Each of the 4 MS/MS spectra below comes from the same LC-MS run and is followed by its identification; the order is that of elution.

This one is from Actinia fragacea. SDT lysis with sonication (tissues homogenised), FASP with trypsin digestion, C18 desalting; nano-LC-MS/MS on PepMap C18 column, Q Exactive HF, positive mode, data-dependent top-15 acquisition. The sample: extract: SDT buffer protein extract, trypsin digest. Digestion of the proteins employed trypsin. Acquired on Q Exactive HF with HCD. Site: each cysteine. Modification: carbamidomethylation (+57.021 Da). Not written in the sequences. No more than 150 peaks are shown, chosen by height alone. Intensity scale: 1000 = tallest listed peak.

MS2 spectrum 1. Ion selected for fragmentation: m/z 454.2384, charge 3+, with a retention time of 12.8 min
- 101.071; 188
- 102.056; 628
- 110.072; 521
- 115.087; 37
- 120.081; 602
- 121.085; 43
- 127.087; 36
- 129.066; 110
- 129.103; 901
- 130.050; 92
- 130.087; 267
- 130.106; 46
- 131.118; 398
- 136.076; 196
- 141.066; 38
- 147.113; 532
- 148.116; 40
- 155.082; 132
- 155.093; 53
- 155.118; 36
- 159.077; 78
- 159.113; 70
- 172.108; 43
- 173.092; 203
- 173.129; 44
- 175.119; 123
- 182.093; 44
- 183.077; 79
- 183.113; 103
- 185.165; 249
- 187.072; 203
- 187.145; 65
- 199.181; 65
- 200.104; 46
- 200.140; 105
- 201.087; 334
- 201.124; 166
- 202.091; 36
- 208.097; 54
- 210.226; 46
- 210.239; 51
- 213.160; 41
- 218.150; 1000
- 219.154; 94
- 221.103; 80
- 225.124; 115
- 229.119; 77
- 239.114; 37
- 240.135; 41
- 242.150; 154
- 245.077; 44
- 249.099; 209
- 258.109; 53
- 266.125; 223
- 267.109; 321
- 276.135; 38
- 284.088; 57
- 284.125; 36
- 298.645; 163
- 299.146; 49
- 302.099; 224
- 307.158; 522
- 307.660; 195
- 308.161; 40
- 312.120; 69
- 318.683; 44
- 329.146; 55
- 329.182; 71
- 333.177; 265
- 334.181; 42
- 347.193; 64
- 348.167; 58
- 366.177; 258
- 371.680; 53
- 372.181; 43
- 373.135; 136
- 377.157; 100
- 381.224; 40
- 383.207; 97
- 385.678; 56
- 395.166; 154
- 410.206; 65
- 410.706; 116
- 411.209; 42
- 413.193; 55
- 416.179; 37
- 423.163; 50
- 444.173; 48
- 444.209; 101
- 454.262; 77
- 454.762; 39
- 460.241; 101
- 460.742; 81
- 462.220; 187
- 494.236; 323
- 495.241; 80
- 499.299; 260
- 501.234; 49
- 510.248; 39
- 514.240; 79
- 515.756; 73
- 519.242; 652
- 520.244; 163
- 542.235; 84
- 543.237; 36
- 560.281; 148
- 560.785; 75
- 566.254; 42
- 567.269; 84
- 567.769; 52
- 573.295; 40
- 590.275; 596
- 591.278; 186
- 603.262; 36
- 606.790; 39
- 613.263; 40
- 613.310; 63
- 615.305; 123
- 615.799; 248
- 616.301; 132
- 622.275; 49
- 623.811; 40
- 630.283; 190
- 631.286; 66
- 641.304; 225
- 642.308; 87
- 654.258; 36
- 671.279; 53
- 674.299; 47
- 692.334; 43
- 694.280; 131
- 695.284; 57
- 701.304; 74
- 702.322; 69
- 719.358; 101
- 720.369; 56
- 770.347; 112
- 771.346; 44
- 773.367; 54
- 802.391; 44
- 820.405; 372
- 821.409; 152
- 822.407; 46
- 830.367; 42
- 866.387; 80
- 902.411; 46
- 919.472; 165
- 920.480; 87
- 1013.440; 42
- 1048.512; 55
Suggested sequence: LQAEVTEKDEAK
Certainty: 99%
Other candidates: nothing close
Chemical formula: C57H97N15O23
Theoretical neutral mass: 1359.6882 Da
Precursor neutral mass: 1359.693 Da
Order taken from the database: L1-Q2, E7-K8
Matched peaks:
101.07	imm Q
102.06	imm E
129.10	y1-H2O
130.09	y1-NH3
130.11	y1-H2O iso1
147.11	y1
148.12	y1 iso1
200.14	y2-H2O
201.12	y2-NH3
218.15	y2
219.15	y2 iso1
225.12	b2-NH3
242.15	b2
329.15	int. QAE
329.18	y3-H2O
347.19	y3
410.71	y7(2+)
411.21	y7(2+) iso1
444.21	y4-H2O
460.24	y8(2+)
460.74	y8(2+) iso1
462.22	y4
515.76	y9-H2O(2+)
560.28	y10(2+)
560.79	y10(2+) iso1
615.31	y11-H2O(2+)
615.80	y11-NH3(2+)
616.30	y11-NH3(2+) iso1
719.36	y6
802.39	y7-H2O
820.41	y7
821.41	y7 iso1
822.41	y7 iso2
919.47	y8
920.48	y8 iso1
1048.51	y9

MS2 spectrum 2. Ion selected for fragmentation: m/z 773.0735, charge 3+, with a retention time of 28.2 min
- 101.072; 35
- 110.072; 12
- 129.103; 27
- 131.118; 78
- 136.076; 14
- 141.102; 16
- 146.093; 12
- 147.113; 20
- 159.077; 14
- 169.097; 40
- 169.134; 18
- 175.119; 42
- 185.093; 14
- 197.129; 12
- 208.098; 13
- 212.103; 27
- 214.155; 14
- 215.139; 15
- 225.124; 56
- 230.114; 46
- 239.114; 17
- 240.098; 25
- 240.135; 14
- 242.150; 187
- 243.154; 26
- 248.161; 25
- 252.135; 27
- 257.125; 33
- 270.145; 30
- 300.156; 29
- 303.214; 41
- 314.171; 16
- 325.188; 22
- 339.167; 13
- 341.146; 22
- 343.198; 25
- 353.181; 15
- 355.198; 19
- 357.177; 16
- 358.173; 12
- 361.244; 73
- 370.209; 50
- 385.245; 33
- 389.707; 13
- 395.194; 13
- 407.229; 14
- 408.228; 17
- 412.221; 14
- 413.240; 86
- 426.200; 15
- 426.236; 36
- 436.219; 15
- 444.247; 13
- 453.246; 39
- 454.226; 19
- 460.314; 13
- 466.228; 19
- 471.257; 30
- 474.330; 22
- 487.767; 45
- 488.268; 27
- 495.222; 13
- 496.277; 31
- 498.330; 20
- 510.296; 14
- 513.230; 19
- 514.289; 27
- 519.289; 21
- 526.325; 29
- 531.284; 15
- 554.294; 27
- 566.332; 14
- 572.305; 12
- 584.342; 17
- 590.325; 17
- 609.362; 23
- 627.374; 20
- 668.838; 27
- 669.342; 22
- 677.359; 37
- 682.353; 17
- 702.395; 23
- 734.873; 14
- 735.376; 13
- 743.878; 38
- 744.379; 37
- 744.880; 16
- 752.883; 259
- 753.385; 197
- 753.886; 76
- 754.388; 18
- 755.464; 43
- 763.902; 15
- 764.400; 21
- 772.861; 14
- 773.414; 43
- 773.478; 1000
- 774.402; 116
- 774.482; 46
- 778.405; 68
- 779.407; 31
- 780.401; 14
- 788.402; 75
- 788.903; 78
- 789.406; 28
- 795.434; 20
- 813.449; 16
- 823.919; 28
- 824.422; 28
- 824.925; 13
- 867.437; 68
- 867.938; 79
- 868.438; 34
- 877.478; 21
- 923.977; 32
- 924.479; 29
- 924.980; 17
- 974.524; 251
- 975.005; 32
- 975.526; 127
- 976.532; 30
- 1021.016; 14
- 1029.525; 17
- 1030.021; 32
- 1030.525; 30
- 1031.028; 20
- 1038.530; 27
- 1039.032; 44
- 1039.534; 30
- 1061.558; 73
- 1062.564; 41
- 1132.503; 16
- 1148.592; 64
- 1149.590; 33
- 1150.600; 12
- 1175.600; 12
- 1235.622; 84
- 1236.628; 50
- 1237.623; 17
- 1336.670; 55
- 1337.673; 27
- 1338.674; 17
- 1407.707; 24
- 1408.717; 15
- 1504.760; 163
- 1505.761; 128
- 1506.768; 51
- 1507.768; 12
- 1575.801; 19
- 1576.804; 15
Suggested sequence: IQQTLSAAPATSSSPVTSASEKR
Certainty: 99%
Other candidates: nothing close
Chemical formula: C96H165N29O37
Theoretical neutral mass: 2316.1921 Da
Precursor neutral mass: 2316.199 Da
Order taken from the database: S20-E21
Matched peaks:
101.07	imm Q
141.10	int. AP-CO
159.08	int. SA
169.10	int. AP
169.13	int. PV-CO
175.12	y1
185.09	int. SP
197.13	int. PV
212.10	int. QT-H2O
214.16	a2
215.14	int. TL
225.12	b2-NH3
230.11	int. QT
240.14	int. AAP
242.15	b2
243.15	b2 iso1
252.14	int. PAT-H2O
257.13	int. QQ
270.15	int. PAT
303.21	y2
325.19	int. QTL-H2O
343.20	int. QTL
353.18	b3-NH3
357.18	int. PATS
358.17	int. QQT
370.21	b3
389.71	y7(2+)
453.25	b4-H2O
454.23	b4-NH3
471.26	b4
487.77	y9(2+)
488.27	y9(2+) iso1
519.29	y4
531.28	y10(2+)
566.33	b5-H2O
584.34	b5
590.33	y5
668.84	y13(2+)
669.34	y13(2+) iso1
677.36	y6
735.38	y22(3+)
743.88	y15-H2O(2+)
744.38	y15-H2O(2+) iso1
744.88	y15-H2O(2+) iso2
752.88	y15(2+)
753.39	y15(2+) iso1
753.89	y15(2+) iso2
754.39	y15(2+) iso3
778.41	y7
779.41	y7 iso1
788.40	y16(2+)
788.90	y16(2+) iso1
789.41	y16(2+) iso2
795.43	b8-H2O
813.45	b8
823.92	y17(2+)
824.42	y17(2+) iso1
824.93	y17(2+) iso2
867.44	y18(2+)
867.94	y18(2+) iso1
868.44	y18(2+) iso2
877.48	y8
923.98	y19(2+)
924.48	y19(2+) iso1
924.98	y19(2+) iso2
974.52	y9
975.53	y9 iso1
976.53	y9 iso2
1029.53	y21-H2O(2+)
1030.02	y21-NH3(2+)
1030.53	y21-NH3(2+) iso1
1031.03	y21-NH3(2+) iso2
1038.53	y21(2+)
1039.03	y21(2+) iso1
1039.53	y21(2+) iso2
1061.56	y10
1062.56	y10 iso1
1148.59	y11
1149.59	y11 iso1
1150.60	y11 iso2
1235.62	y12
1236.63	y12 iso1
1237.62	y12 iso2
1336.67	y13
1337.67	y13 iso1
1338.67	y13 iso2
1407.71	y14
1408.72	y14 iso1
1504.76	y15
1505.76	y15 iso1
1506.77	y15 iso2
1507.77	y15 iso3
1575.80	y16
1576.80	y16 iso1

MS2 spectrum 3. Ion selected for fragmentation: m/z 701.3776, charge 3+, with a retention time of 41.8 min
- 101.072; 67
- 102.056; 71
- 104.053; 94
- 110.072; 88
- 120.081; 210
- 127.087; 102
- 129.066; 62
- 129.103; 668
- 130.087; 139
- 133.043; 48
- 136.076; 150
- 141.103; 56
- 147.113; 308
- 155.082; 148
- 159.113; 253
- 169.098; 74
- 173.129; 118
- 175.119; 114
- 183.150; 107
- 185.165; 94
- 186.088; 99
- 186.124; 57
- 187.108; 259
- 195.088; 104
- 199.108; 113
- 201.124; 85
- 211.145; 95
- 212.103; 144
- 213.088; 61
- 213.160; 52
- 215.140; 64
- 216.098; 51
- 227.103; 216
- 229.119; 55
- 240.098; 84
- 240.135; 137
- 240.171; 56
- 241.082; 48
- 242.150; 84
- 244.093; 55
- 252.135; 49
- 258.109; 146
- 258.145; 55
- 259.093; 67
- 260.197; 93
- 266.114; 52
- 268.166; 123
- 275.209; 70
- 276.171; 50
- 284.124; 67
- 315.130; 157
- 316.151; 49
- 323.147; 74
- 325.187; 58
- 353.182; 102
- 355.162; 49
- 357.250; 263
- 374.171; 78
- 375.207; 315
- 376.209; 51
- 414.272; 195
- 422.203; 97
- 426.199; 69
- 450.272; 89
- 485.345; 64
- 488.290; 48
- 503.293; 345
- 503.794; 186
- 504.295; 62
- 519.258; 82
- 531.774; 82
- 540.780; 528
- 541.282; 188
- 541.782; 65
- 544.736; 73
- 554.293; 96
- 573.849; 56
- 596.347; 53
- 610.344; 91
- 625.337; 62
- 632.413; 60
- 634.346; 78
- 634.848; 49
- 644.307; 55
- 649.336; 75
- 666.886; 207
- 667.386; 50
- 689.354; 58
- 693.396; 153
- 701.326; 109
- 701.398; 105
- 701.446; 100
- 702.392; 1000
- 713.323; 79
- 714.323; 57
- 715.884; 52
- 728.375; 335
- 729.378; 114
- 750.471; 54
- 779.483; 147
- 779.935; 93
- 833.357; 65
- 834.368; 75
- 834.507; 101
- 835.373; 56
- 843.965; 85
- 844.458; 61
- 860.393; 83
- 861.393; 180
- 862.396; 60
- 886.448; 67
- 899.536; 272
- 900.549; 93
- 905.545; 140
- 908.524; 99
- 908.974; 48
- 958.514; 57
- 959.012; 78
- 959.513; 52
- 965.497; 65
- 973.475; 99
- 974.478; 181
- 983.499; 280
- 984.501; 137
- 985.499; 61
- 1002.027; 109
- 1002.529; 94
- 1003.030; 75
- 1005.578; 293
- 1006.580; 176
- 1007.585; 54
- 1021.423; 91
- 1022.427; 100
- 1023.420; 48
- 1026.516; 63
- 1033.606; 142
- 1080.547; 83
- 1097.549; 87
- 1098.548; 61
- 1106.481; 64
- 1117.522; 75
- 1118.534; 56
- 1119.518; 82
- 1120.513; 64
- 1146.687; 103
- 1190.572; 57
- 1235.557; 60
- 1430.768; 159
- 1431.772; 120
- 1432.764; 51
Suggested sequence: VSVEEKPEGAAPEFFKPLK
Certainty: 99%
Other candidates: nothing close
Chemical formula: C98H152N22O29
Theoretical neutral mass: 2101.1096 Da
Precursor neutral mass: 2101.111 Da
Order taken from the database: P7-A10
Matched peaks:
102.06	imm E
120.08	imm F
129.10	y1-H2O
130.09	y1-NH3
147.11	y1
159.11	a2
169.10	b2-H2O
187.11	b2
240.10	int. EGA-H2O
240.14	int. AAP
258.11	int. EGA
260.20	y2
266.11	int. PEG-H2O
268.17	b3-H2O
284.12	int. PEG
316.15	int. SVE
355.16	int. PEGA
357.25	y3
374.17	int. PEF
426.20	int. PEGAA
485.35	y4
503.29	y8(2+)
503.79	y8(2+) iso1
504.30	y8(2+) iso2
632.41	y5
649.34	int. PEFFK
715.88	y13(2+)
779.48	y6
779.94	y14(2+)
908.52	y7
908.97	y16(2+)
958.51	y17(2+)
959.01	y17(2+) iso1
959.51	y17(2+) iso2
1002.03	y18(2+)
1002.53	y18(2+) iso1
1003.03	y18(2+) iso2
1005.58	y8
1006.58	y8 iso1
1007.59	y8 iso2
1026.52	b10
1097.55	b11
1098.55	b11 iso1
1430.77	y13
1431.77	y13 iso1
1432.76	y13 iso2

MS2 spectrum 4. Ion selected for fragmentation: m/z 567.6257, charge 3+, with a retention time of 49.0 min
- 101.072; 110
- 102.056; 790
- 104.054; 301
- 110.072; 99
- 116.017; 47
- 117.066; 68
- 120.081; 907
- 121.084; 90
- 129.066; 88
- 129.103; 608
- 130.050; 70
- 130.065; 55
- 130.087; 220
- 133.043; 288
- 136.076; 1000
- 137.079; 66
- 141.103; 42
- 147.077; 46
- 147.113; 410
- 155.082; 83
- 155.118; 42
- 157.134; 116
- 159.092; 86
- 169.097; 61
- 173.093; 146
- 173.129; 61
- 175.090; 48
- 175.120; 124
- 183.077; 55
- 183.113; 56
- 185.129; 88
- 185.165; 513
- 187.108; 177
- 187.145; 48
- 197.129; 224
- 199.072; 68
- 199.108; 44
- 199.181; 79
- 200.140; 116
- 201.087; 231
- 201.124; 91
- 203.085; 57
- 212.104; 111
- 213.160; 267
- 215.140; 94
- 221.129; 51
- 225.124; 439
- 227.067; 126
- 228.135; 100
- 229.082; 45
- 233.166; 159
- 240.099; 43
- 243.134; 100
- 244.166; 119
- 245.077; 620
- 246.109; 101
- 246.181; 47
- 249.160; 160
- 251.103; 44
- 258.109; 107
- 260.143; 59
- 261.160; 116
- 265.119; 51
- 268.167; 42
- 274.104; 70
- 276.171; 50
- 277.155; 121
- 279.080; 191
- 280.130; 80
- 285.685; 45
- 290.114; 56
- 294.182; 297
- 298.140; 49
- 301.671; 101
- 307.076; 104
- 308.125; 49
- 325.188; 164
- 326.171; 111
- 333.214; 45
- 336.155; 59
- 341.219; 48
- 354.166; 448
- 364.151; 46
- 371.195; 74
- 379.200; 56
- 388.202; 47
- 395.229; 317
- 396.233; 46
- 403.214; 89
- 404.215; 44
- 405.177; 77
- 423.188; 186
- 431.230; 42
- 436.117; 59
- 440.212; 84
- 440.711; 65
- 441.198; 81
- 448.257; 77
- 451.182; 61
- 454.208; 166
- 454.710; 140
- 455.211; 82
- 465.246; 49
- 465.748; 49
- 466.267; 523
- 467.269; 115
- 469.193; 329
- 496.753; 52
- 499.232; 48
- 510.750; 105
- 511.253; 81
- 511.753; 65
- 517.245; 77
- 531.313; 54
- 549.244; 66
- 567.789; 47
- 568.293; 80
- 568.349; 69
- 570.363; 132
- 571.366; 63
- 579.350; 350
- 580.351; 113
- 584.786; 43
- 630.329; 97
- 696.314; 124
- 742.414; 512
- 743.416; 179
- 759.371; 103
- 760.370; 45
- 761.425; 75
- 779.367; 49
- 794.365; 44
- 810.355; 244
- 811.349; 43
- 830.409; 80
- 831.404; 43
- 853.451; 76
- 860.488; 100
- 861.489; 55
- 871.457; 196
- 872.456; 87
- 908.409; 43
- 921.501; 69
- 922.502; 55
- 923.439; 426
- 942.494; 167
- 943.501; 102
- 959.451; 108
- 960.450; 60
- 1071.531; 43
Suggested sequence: MKQELEAEYLATFK
Certainty: 99%
Other candidates: nothing close
Chemical formula: C77H121N17O24S
Theoretical neutral mass: 1699.8491 Da
Precursor neutral mass: 1699.855 Da
Order taken from the database: M1-K2
Matched peaks:
101.07	imm Q
102.06	imm E
104.05	imm M
120.08	imm F
121.08	imm F iso1
129.10	y1-H2O
130.09	y1-NH3
136.08	imm Y
137.08	imm Y iso1
147.11	y1
225.12	y4-NH3(2+)
260.14	b2
276.17	y2-H2O
277.16	y2-NH3
294.18	y2
364.15	int. AEY
371.20	int. QEL
388.20	b3
395.23	y3
396.23	y3 iso1
448.26	y4-H2O
466.27	y4
467.27	y4 iso1
499.23	b4-H2O
517.25	b4
579.35	y5
580.35	y5 iso1
630.33	b5
742.41	y6
743.42	y6 iso1
759.37	b6
760.37	b6 iso1
830.41	b7
853.45	y7-H2O
871.46	y7
872.46	y7 iso1
942.49	y8
943.50	y8 iso1
959.45	b8
960.45	b8 iso1
1071.53	y9